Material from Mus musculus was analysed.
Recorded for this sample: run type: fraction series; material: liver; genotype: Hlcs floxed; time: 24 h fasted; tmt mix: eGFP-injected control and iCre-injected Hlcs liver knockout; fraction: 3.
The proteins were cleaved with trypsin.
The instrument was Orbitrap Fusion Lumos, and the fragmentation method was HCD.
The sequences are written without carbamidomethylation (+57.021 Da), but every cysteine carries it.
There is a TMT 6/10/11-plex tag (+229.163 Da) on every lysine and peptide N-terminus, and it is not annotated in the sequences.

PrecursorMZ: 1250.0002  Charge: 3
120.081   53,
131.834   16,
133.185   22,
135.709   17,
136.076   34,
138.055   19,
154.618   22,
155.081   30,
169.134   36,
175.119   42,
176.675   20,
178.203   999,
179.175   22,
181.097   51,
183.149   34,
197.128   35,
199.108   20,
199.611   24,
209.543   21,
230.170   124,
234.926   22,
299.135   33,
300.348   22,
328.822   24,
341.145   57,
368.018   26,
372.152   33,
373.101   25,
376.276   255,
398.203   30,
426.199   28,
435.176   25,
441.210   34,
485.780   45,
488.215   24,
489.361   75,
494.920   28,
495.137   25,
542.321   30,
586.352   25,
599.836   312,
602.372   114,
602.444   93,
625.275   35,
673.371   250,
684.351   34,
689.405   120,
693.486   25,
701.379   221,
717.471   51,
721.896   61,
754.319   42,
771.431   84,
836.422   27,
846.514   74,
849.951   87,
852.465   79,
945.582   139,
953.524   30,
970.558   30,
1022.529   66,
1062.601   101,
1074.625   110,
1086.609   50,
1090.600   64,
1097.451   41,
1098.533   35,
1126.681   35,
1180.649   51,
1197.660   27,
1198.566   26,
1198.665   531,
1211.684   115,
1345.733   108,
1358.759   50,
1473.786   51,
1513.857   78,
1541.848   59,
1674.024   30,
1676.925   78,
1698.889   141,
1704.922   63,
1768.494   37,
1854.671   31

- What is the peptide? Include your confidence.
  RAEDGIVLDFPVYPTFPQDFHEVEDLIK (prob. 0.99)

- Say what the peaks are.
  120.081 immonium F, 136.076 immonium Y, 169.134 int(PV-CO), 181.097 int(PT-H2O), 197.128 int(PV), 199.108 int(PT), 230.170 whole tag, 341.145 int(PQD), 376.276 y1, 485.780 b7(2+), 488.215 int(FPQD), 489.361 y2, 542.321 b8(2+), 586.352 b3, 599.836 b9(2+), 602.444 y3, 625.275 int(PQDFH), 673.371 b10(2+), 684.351 b4-NH3, 701.379 b4, 717.471 y4, 721.896 b11(2+), 754.319 int(PQDFHE), 771.431 b12(2+), 846.514 y5, 849.951 y12(2+), 945.582 y6, 953.524 b7-NH3, 970.558 b7, 1022.529 y15(2+), 1074.625 y7, 1180.649 b9-H2O, 1198.665 b9, 1211.684 y8, 1345.733 b10, 1358.759 y9, 1473.786 y10, 1513.857 a12, 1541.848 b12, 1676.925 a13, 1698.889 y12, 1704.922 b13

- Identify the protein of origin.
  Phenazine biosynthesis-like domain-containing protein 1 (Pbld1, Q9DCG6), residues 114 to 141.